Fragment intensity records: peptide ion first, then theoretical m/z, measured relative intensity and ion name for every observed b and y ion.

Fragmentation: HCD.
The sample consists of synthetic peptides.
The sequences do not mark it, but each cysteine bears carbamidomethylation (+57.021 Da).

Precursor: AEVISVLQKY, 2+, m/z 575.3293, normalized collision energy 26
> 182.0812 79 "y1",
> 201.0870 833 "b2",
> 300.1554 716 "b3",
> 310.1761 241 "y2",
> 413.2395 129 "b4",
> 425.7553 29 "y7++",
> 438.2347 118 "y3",
> 475.2895 91 "y8++",
> 484.7924 10 "b9++",
> 500.2715 59 "b5",
> 539.8108 8 "y9++",
> 551.3188 228 "y4",
> 599.3399 75 "b6",
> 650.3872 154 "y5",
> 712.4240 48 "b7",
> 737.4192 1000 "y6",
> 840.4825 41 "b8",
> 850.5033 725 "y7",
> 949.5717 550 "y8",
> 968.5775 22 "b9",
> 1078.6143 18 "y9"

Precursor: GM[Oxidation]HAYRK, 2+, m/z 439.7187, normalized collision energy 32
> 147.1128 243 "y1",
> 205.0641 56 "b2",
> 269.1608 87 "y4++",
> 303.2139 49 "y2",
> 337.6903 1000 "y5++",
> 342.1230 67 "b3",
> 411.2080 17 "y6++",
> 413.1602 40 "b4",
> 466.2773 244 "y3",
> 537.3143 788 "y4",
> 674.3733 484 "y5"

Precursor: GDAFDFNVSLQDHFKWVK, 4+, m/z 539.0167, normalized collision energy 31
> 147.1128 182 "y1",
> 173.0557 229 "b2",
> 244.0928 179 "b3",
> 246.1812 124 "y2",
> 391.1612 43 "b4",
> 400.8890 11 "y9+++",
> 422.7451 64 "y6++",
> 429.8997 8 "y10+++",
> 432.2605 130 "y3",
> 480.2585 29 "y7++",
> 506.1881 84 "b5",
> 544.2878 185 "y8++",
> 560.3555 65 "y4",
> 600.8298 349 "y9++",
> 644.3458 1000 "y10++",
> 653.2566 58 "b6",
> 693.8801 251 "y11++",
> 707.4239 68 "y5",
> 750.9016 165 "y12++",
> 767.2995 80 "b7",
> 824.4357 107 "y13++",
> 844.4828 114 "y6",
> 881.9492 125 "y14++",
> 955.4834 34 "y15++",
> 959.5098 111 "y7",
> 1087.5684 61 "y8",
> 1200.6523 23 "y9",
> 1287.6844 45 "y10"

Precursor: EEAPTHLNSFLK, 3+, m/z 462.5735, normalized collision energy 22
> 147.1128 13 "y1",
> 247.6523 1 "y4++",
> 259.0925 20 "b2",
> 260.1969 6 "y2",
> 330.1296 2 "b3",
> 333.1481 1 "b6++",
> 361.2158 4 "y6++",
> 407.2653 5 "y3",
> 429.7452 57 "y7++",
> 480.2691 123 "y8++",
> 494.2973 13 "y4",
> 528.7955 1000 "y9++",
> 564.3140 442 "y10++",
> 608.3402 19 "y5",
> 628.8353 19 "y11++",
> 721.4243 21 "y6",
> 858.4832 14 "y7",
> 959.5309 7 "y8"

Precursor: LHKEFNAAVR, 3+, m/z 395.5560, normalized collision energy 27
> 175.1190 323 "y1",
> 208.6344 70 "y4++",
> 251.1503 318 "b2",
> 274.1874 259 "y2",
> 328.1818 112 "b5++",
> 345.2245 898 "y3",
> 416.2616 966 "y4",
> 467.7589 776 "y8++",
> 508.2878 115 "b4",
> 530.3045 200 "y5",
> 536.2883 1000 "y9++",
> 655.3562 245 "b5",
> 677.3729 175 "y6",
> 806.4155 326 "y7",
> 934.5105 102 "y8"

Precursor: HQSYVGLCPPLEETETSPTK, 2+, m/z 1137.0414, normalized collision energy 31
> 147.1128 27 "y1",
> 248.1605 37 "y2",
> 266.1248 779 "b2",
> 345.2133 402 "y3",
> 353.1568 190 "b3",
> 432.2453 126 "y4",
> 516.2201 229 "b4",
> 533.2930 124 "y5",
> 570.2687 34 "b10++",
> 615.2885 493 "b5",
> 662.3356 44 "y6",
> 672.3100 112 "b6",
> 763.3832 106 "y7",
> 785.3940 375 "b7",
> 892.4258 109 "y8",
> 945.4247 687 "b8",
> 1021.4684 118 "y9",
> 1231.6052 135 "y11",
> 1328.6580 1000 "y12",
> 1488.6886 275 "y13",
> 1658.7942 241 "y15",
> 1920.9259 31 "y17"

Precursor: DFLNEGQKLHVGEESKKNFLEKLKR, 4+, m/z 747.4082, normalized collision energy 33
> 175.1190 771 "y1",
> 263.1026 1000 "b2",
> 303.2139 67 "y2",
> 376.1867 126 "b3",
> 416.2980 83 "y3",
> 490.2296 60 "b4",
> 524.3191 100 "y8++",
> 544.3929 217 "y4",
> 588.3666 217 "y9++",
> 591.7988 120 "b10++",
> 602.3475 50 "y15+++",
> 619.2722 46 "b5",
> 641.3329 62 "b11++",
> 648.0338 76 "y16+++",
> 652.4141 56 "y10++",
> 673.4355 236 "y5",
> 695.9301 232 "y11++",
> 728.4268 120 "y18+++",
> 734.3710 38 "b19+++",
> 760.4514 146 "y12++",
> 786.5196 213 "y6",
> 790.1202 451 "y20+++",
> 824.9727 71 "y13++",
> 833.1343 392 "y21+++",
> 853.4834 750 "y14++",
> 871.1487 869 "y22+++",
> 903.0176 520 "y15++",
> 908.8434 499 "y23+++",
> 932.4472 118 "b8",
> 933.5880 108 "y7",
> 971.5471 357 "y16++",
> 1028.0891 230 "y17++",
> 1045.5312 110 "b9",
> 1047.6310 283 "y8",
> 1092.1366 86 "y18++",
> 1175.7260 113 "y9"

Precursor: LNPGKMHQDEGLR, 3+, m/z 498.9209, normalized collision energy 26
> 175.1190 10 "y1",
> 228.1343 138 "b2",
> 345.2245 16 "y3",
> 359.1799 6 "y6++",
> 389.7051 1 "b7++",
> 427.7094 10 "y7++",
> 474.2671 30 "y4",
> 493.2296 42 "y8++",
> 557.2771 21 "y9++",
> 585.7878 59 "y10++",
> 589.2940 20 "y5",
> 634.3142 1000 "y11++",
> 660.8219 1 "b12++",
> 691.3357 44 "y12++",
> 717.3526 25 "y6",
> 778.4028 3 "b7",
> 854.4115 29 "y7",
> 985.4520 17 "y8"

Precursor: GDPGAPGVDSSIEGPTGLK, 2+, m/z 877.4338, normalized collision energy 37
> 270.1085 189 "b3",
> 327.1299 313 "b4",
> 398.1670 578 "b5",
> 515.3188 364 "y5",
> 572.3402 1000 "y6",
> 678.8539 329 "y14++",
> 701.3828 606 "y7",
> 988.5309 520 "y10",
> 1103.5579 590 "y11",
> 1259.6478 560 "y13",
> 1356.7006 720 "y14"

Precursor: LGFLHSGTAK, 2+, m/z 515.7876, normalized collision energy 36
> 147.1128 329 "y1",
> 171.1128 192 "b2",
> 218.1499 162 "y2",
> 300.6586 348 "y6++",
> 318.1812 349 "b3",
> 319.1976 68 "y3",
> 357.2007 245 "y7++",
> 376.2191 231 "y4",
> 430.7349 149 "y8++",
> 459.2456 373 "y9++",
> 463.2511 710 "y5",
> 568.3242 79 "b5",
> 600.3100 1000 "y6",
> 655.3562 50 "b6",
> 712.3777 27 "b7",
> 713.3940 392 "y7",
> 813.4254 47 "b8",
> 860.4625 140 "y8",
> 884.4625 38 "b9",
> 917.4839 330 "y9"